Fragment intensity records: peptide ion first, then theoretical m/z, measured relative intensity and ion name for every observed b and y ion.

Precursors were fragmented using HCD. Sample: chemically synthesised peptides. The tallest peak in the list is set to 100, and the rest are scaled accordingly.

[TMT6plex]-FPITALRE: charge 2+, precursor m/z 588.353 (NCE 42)
148.06	3	y1
304.16	10	y2
377.24	100	b1
417.25	6	y3
474.29	10	b2
488.28	7	y4
514.83	5	b7^2
587.38	24	b3
589.33	17	y5
688.42	33	b4
702.41	9	y6
759.46	37	b5
799.47	95	y7

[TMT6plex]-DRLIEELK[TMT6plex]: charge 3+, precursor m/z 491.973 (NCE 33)
245.18	4	y2^2
251.15	35	b2^2
307.69	9	b3^2
345.20	17	b1
364.24	10	b4^2
376.28	100	y1
428.76	52	b5^2
489.36	97	y2
493.28	77	b6^2
549.82	19	b7^2
565.36	42	y7^2
618.40	64	y3
747.45	55	y4
856.51	4	b5
860.53	9	y5
973.61	10	y6
985.55	12	b6
1098.64	3	b7

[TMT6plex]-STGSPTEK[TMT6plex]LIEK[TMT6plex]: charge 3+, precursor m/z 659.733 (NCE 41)
317.20	63	b1
376.28	100	y1
418.25	28	b2
475.27	38	b3
505.32	89	y2
544.88	30	y5^2
562.30	87	b4
609.40	11	y6^2
618.40	71	y3
623.86	69	b8^2
680.40	49	b9^2
708.45	46	y8^2
731.49	52	y4
736.94	20	b10^2
751.96	11	y9^2
760.40	19	b6
780.47	14	y10^2
801.46	22	b11^2
831.00	17	y11^2
889.45	36	b7
1088.74	4	y5
1217.79	3	y6
1246.70	3	b8
1415.89	4	y8

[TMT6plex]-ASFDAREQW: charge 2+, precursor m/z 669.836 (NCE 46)
205.10	14	y1
301.21	31	b1
333.16	3	y2
388.24	36	b2
439.24	5	b6^2
503.76	1	b7^2
535.31	20	b3
618.30	6	y4
650.33	100	b4
689.34	40	y5
721.37	16	b5
804.36	3	y6
951.43	2	y7
1038.46	2	y8

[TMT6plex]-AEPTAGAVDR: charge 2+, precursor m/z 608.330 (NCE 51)
175.12	100	y1
290.15	6	y2
301.21	43	b1
389.21	3	y3
430.25	54	b2
460.25	3	y4
517.27	4	y5
527.30	6	b3
588.31	4	y6
628.35	11	b4
689.36	3	y7
699.39	9	b5
756.41	19	b6
786.41	11	y8
827.45	3	b7

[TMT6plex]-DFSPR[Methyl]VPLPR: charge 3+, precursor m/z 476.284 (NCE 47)
175.12	73	y1
241.66	4	y4^2
272.17	65	y2
345.20	100	b1
385.26	14	y3
423.74	34	b5^2
424.78	3	y7^2
468.29	2	y8^2
473.27	4	b6^2
482.31	99	y4
492.27	62	b2
521.80	4	b7^2
541.83	4	y9^2
579.30	73	b3
581.38	21	y5
676.35	6	b4

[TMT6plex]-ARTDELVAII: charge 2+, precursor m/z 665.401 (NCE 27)
132.10	1	y1
245.19	9	y2
316.22	1	y3
401.72	2	b5^2
458.26	3	b6^2
507.79	17	b7^2
543.31	72	b8^2
599.85	100	b9^2
673.38	2	b4
915.51	2	b6
1014.58	6	b7
1085.62	13	b8
1198.70	2	b9

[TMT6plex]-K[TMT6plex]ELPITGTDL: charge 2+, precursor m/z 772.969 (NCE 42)
132.10	26	y1
247.13	61	y2
348.18	9	y3
520.35	87	b5^2
570.87	30	b6^2
587.43	52	b1
599.38	22	b7^2
707.42	9	b9^2
716.47	100	b2
829.55	57	b3
926.61	13	b4
1039.69	9	b5

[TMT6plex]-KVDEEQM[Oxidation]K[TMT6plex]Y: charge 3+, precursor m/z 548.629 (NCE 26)
182.08	14	y1
286.68	5	b3^2
343.69	12	y3^2
351.21	17	b4^2
407.72	24	y4^2
415.73	22	b5^2
457.33	88	b2
479.76	11	b6^2
539.34	100	y2
553.27	24	b7^2
572.36	81	b3
686.37	83	y3
701.40	86	b4
731.90	5	b8^2
814.43	34	y4
830.45	79	b5
943.48	8	y5
958.50	16	b6

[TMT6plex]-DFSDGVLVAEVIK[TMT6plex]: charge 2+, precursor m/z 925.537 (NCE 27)
345.20	29	b1
376.28	72	y1
489.36	34	y2
492.27	14	b2
579.30	10	b3
588.43	26	y3
694.32	100	b4
717.47	17	y4
751.35	9	b5
788.51	38	y5
850.41	35	b6
887.58	21	y6
963.50	24	b7
1000.66	22	y7
1062.57	22	b8
1099.73	2	y8
1133.60	7	b9
1156.75	35	y9
1262.65	9	b10
1271.78	2	y10
1358.81	3	y11
1474.80	6	b12
1505.88	3	y12